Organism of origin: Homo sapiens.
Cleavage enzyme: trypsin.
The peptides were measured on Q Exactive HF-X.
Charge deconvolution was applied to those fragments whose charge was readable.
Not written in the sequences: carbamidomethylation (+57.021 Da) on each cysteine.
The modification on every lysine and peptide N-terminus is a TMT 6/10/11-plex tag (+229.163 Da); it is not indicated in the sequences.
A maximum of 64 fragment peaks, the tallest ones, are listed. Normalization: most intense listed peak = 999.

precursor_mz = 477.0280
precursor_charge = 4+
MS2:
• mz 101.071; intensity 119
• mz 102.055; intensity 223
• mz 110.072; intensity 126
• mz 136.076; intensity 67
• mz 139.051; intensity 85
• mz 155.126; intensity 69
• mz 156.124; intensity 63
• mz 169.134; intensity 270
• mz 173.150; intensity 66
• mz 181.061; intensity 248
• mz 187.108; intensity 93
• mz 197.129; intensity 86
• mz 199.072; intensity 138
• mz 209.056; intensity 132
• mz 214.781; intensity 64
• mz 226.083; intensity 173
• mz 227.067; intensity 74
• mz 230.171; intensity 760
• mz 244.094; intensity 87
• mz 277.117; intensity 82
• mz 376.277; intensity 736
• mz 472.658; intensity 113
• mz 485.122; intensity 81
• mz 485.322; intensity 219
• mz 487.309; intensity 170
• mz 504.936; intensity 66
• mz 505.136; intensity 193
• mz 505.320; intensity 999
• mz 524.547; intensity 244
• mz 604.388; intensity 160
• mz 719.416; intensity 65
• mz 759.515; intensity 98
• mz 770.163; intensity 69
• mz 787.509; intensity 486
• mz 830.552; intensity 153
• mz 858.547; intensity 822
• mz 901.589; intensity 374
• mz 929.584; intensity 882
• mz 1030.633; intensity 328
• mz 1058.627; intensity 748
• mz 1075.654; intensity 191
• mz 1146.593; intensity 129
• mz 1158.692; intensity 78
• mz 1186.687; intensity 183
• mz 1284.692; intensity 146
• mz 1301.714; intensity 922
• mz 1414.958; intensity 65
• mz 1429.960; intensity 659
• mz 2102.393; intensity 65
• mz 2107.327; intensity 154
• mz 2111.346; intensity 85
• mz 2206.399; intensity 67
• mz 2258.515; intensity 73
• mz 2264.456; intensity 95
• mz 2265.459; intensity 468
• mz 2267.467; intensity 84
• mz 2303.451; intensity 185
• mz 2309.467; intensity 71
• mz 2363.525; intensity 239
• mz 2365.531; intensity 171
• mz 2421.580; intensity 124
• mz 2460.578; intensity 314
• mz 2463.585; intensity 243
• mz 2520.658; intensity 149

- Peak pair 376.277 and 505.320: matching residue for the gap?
  Peak-to-peak difference 129.043; matches glutamate (E), residue mass 129.043.

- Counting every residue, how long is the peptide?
  The peptide is 11 residues long.

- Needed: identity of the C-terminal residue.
  Residue: lysine (K).

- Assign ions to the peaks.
  immonium Q	101.071
immonium E	102.055
whole tag	230.171
int QD	244.094
y1	376.277
y2-H2O	487.309
y2	505.320
y3	604.388
y4	719.416
a3	759.515
b3	787.509
a4	830.552
b4	858.547
a5	901.589
b5	929.584
a6	1030.633
b6	1058.627
a7	1158.692
b7	1186.687
b8-NH3	1284.692
b8	1301.714

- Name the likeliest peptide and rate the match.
  AKEAAEQDVEK
Assignment confidence: very strong

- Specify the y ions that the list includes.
  y1, y2, y3 and y4.

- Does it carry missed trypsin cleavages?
  The peptide has 1, after K2.

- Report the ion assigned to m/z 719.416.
  m/z 719.416 represents y4, namely the last 4 residues (DVEK), charge 1+.

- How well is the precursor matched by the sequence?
  The deviation from the calculated m/z of 477.0279 is +0.3 ppm.